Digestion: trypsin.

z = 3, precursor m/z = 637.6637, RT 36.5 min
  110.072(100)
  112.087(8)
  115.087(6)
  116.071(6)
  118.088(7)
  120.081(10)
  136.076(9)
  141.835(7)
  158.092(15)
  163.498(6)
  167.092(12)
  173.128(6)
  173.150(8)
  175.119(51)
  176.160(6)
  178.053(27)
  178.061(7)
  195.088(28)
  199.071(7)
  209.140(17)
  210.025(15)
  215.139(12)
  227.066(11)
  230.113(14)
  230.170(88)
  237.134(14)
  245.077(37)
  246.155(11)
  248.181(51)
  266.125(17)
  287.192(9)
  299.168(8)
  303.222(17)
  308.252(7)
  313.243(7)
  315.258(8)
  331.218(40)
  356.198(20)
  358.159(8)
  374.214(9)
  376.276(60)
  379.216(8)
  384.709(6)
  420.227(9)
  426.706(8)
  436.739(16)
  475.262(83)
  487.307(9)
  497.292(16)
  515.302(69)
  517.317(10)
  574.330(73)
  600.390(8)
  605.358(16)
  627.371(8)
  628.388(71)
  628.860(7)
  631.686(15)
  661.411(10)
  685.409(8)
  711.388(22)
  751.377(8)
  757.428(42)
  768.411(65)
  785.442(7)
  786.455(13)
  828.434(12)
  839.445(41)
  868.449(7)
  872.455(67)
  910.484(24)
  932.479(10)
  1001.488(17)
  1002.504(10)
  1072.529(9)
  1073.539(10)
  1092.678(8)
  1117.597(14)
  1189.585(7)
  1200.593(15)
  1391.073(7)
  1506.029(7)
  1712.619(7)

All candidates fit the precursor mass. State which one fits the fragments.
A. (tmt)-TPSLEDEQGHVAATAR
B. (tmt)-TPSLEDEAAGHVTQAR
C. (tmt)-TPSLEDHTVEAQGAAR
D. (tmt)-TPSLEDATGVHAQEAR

B, peptide (tmt)-TPSLEDEAAGHVTQAR.

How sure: 0.99
Peak identities: 175.119 y1, 246.155 y2, 374.214 y3, 475.262 y4, 574.330 y5, 711.388 y6, 356.198 y6++, 768.411 y7, 384.709 y7++, 839.445 y8, 420.227 y8++, 910.484 y9, 331.218 b1, 515.302 b3, 628.388 b4, 757.428 b5, 872.455 b6, 1001.488 b7, 1072.529 b8, 1200.593 b10, 158.092 y1-NH3, 751.377 y7-NH3, 497.292 b3-H2O, 303.222 a1, 487.307 a3, 600.390 a4, 167.092 internal GH-CO, 195.088 internal GH, 209.140 internal HV-CO, 227.066 internal ED-H2O, 230.113 internal TQ, 237.134 internal HV, 245.077 internal ED, 266.125 internal AGH, 358.159 internal LED, 110.072 Imm-H, 112.087 Imm-R-NH3, 230.170 tag ion, 1073.539 b8 iso1